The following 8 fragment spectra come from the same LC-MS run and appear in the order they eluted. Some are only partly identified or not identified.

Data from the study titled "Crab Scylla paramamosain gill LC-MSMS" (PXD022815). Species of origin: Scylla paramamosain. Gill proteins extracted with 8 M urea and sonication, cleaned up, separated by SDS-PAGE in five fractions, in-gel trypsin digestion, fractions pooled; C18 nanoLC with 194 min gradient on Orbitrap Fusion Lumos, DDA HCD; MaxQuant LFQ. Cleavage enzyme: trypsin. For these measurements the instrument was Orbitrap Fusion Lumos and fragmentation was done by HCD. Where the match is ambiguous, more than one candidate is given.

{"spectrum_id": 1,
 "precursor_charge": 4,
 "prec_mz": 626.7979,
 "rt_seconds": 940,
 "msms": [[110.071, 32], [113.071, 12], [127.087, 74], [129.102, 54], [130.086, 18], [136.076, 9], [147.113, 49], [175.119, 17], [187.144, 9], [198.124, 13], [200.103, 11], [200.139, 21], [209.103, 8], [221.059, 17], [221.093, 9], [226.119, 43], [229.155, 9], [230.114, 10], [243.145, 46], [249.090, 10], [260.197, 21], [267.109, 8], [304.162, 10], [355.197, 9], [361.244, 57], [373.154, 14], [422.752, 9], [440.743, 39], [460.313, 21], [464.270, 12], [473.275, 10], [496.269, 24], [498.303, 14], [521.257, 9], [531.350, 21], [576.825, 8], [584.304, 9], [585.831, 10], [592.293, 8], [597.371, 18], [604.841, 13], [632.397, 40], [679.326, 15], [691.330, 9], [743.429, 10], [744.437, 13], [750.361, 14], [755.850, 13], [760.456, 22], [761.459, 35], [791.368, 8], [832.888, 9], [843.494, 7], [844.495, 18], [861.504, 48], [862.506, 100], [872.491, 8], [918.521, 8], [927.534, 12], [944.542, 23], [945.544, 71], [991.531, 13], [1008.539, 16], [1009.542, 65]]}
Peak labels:
y1-H2O	129.10
y1	147.11
immonium H	110.07
y1-NH3	130.09
b5	597.37
y7	679.33
y8	750.36
b4	498.30
b13++	755.85
b12++	691.33
y5	521.26
b15-H2O++	832.89
y6	592.29
b14++	791.37
y4-NH3++	209.10
Candidates:
- RVIEVM[+15.9949]AEEGHNEATAASASDATK selected as M+1 (0.90)
Backbone bonds with an ion: 10 of 23
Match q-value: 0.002
Source protein: Purine nucleoside phosphorylase (O3P69_009909, A0AAW0SMN3)
Position in protein: 354-377
Species: Scylla paramamosain
Observed mass: 2503.162 Da (M+1 peak)

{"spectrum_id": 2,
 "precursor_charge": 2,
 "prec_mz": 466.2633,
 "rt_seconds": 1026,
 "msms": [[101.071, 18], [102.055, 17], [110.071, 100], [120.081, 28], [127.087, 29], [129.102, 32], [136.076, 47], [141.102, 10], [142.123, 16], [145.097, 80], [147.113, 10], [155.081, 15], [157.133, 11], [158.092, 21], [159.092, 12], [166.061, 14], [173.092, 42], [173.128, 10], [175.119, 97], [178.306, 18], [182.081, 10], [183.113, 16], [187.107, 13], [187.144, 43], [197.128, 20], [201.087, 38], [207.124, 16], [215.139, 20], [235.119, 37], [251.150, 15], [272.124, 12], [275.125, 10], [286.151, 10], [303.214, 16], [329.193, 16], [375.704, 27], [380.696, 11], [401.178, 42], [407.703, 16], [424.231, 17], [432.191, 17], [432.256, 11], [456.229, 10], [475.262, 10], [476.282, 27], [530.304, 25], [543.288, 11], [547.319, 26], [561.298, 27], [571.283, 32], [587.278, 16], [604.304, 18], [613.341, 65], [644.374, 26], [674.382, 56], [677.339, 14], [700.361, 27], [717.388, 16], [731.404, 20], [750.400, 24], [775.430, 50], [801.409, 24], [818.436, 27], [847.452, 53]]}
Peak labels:
y1	175.12
a2	187.14
y5-NH3	700.36
y6	818.44
y6-NH3	801.41
y1-NH3	158.09
b2	215.14
b2-H2O	197.13
y4	604.30
immonium E	102.06
y4-NH3	587.28
y5	717.39
y2-NH3	329.19
y3	475.26
Candidates:
- ITLEEK[+43.0058]R (0.40)
Observed mass: 930.512 Da

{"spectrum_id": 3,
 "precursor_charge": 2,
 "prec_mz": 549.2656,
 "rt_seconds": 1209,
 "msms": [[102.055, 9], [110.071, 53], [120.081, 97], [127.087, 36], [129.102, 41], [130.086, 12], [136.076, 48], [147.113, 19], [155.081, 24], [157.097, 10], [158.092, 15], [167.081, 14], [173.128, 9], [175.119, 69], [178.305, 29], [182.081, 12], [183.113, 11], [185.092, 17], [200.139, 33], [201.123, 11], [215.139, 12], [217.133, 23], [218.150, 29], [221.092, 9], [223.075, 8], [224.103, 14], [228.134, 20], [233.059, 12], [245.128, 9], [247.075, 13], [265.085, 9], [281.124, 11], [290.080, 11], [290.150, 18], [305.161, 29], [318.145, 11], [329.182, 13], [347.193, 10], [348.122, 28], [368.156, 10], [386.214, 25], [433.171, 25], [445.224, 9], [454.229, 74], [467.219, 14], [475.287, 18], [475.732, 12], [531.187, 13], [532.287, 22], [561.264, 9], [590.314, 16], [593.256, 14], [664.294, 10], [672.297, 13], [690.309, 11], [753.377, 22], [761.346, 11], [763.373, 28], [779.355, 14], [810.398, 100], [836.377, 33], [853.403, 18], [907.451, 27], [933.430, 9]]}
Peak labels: no assignments
Candidates: no confident match
Observed mass: 1096.517 Da

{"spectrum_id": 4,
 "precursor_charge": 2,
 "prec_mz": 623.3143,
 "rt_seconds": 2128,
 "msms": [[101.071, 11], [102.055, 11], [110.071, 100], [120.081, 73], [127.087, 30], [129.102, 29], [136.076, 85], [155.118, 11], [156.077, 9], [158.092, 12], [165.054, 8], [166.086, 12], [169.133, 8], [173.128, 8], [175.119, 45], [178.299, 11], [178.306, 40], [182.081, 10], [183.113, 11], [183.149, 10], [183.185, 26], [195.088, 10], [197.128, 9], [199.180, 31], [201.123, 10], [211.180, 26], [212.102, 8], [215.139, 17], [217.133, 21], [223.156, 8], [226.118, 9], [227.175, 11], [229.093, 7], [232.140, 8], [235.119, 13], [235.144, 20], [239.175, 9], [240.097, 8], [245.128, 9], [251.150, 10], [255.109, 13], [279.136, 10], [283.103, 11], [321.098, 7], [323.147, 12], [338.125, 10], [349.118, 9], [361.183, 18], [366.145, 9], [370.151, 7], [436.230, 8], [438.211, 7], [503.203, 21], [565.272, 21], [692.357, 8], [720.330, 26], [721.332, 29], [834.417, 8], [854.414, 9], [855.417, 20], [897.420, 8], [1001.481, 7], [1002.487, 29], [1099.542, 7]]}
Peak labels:
immonium F	120.08
y1	175.12
y6	720.33
y3	361.18
y1-NH3	158.09
immonium E	102.06
b4-NH3	283.10
y2	232.14
b3	229.09
Candidates:
- GNGAIIPFDEGR (0.50)
Observed mass: 1244.614 Da

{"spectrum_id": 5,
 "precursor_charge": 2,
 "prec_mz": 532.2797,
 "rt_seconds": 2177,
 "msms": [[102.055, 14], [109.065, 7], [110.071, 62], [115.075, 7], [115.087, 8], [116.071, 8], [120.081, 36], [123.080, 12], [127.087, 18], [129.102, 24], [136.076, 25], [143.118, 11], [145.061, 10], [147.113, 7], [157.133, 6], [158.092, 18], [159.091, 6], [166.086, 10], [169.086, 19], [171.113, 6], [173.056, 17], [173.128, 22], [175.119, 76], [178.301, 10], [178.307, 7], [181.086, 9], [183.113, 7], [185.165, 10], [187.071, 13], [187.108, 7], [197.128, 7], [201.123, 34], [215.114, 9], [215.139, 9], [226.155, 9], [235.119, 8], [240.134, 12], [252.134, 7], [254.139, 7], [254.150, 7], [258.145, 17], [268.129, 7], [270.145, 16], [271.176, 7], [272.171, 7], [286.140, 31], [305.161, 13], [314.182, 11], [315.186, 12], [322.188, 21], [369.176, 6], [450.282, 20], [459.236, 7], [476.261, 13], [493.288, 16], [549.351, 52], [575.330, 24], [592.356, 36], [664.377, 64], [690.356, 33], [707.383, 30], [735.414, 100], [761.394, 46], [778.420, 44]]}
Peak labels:
y1	175.12
y6-NH3	761.39
y6	778.42
y4	592.36
immonium F	120.08
y5-NH3	690.36
b3	286.14
y5	707.38
y4-NH3	575.33
y2	322.19
y1-NH3	158.09
b2	173.06
a3	258.15
y3	493.29
y3-NH3	476.26
y2-NH3	305.16
a2	145.06
b3-H2O	268.13
Candidates:
- DGLADVK[+43.0058]FR (0.90)
Backbone bonds with an ion: 7 of 8
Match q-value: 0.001
Source protein: Uncharacterized protein (O3P69_000916, A0AAW0UXI1)
Position in protein: 245-253
Species: Scylla paramamosain
Observed mass: 1062.545 Da

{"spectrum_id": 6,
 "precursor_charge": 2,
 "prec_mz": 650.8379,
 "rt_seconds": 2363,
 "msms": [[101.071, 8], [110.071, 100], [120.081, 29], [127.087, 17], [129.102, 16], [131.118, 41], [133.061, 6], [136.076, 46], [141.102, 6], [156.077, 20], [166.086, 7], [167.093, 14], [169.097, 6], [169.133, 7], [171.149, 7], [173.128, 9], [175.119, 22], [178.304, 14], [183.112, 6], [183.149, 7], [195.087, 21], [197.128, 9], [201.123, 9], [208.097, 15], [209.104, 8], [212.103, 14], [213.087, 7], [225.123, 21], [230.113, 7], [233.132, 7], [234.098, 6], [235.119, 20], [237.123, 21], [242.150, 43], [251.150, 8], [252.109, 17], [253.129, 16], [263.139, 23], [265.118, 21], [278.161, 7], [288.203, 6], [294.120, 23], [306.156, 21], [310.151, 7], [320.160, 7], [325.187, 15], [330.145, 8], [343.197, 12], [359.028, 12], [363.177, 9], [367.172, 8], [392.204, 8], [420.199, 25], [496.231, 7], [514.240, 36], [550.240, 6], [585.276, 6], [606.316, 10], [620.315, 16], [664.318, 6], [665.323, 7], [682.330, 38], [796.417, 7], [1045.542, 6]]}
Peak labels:
immonium H	110.07
immonium Y	136.08
b2	242.15
y7	682.33
y5	514.24
immonium F	120.08
PAHGG internal	420.20
y2	263.14
PAH internal	306.16
b2-NH3	225.12
HGG internal	252.11
b3-H2O	325.19
GGP internal	212.10
b3	343.20
PAHG internal	363.18
immonium Q	101.07
y1	166.09
y3	320.16
y6	585.28
Candidates:
- LQTYIPAHGGPF (0.99)
Backbone bonds with an ion: 8 of 11
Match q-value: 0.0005
Source protein: GTP:AMP phosphotransferase, mitochondrial (O3P69_005026, A0AAW0U9M2)
Position in protein: 427-438
Species: Scylla paramamosain
Observed mass: 1299.661 Da

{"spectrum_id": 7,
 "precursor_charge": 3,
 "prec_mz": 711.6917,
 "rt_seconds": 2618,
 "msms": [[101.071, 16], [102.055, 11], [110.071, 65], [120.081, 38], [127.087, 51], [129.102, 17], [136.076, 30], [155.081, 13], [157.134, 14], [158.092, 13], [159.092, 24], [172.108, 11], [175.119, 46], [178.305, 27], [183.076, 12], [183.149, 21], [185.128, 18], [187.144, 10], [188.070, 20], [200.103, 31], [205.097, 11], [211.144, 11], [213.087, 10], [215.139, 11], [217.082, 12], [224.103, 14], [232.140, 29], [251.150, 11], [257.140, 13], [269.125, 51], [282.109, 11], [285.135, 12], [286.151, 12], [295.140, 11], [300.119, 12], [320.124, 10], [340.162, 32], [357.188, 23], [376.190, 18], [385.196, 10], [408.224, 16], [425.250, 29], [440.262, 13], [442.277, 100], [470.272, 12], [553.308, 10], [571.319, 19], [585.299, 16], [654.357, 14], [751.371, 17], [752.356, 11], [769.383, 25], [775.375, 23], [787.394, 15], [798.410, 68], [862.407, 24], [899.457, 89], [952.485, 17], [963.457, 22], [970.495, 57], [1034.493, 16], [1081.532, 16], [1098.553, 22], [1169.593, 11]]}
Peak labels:
y4	442.28
y9-CH4SO	899.46
y8-CH4SO	798.41
y10-CH4SO	970.50
b2-NH3	269.13
y1	175.12
b3-NH3	340.16
y4-NH3	425.25
y2	232.14
b7-H2O	769.38
y8	862.41
b3	357.19
y7	775.38
y9	963.46
y11-CH4SO	1098.55
y5	571.32
immonium Q	101.07
y10	1034.49
b5	585.30
b7	787.39
y6-CH4SO	654.36
y1-NH3	158.09
b4	470.27
b2	286.15
y12-CH4SO	1169.59
immonium E	102.06
b7-H2O++	385.20
y5-H2O	553.31
Candidates:
- K[+43.0058]NALDTTLAQATSGM[+15.9949]EPIGR (0.65)
- [+43.0058]-KNALDTTLAQATSGM[+15.9949]EPIGR (0.25)
Observed mass: 2132.053 Da

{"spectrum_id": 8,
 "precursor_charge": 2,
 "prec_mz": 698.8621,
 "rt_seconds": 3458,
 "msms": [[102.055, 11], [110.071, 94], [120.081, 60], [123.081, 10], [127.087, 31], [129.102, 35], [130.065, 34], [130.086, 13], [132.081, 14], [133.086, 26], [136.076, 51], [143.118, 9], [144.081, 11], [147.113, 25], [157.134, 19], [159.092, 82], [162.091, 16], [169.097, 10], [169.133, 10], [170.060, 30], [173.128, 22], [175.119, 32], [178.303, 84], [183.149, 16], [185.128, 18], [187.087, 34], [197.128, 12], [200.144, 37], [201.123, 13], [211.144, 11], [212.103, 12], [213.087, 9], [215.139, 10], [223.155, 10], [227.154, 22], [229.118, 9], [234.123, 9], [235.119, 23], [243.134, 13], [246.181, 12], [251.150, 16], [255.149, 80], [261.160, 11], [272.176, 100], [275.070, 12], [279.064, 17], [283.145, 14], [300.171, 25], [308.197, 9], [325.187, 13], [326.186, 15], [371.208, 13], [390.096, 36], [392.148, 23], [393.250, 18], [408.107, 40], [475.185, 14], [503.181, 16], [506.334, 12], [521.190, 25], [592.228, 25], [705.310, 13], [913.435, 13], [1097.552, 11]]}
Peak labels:
a2	272.18
immonium W	159.09
immonium F	120.08
EM[+31.9898]D internal	408.11
EM[+31.9898]D-H2O internal	390.10
y1-H2O	129.10
IEM[+31.9898]D internal	521.19
y1	147.11
b2	300.17
M[+31.9898]DL internal	392.15
y3	393.25
y7	913.44
b3	371.21
y1-NH3	130.09
y4	506.33
y2	246.18
y9	1097.55
immonium E	102.06
Candidates:
- WLAIEM[+31.9898]DLFVK (0.75)
Observed mass: 1395.710 Da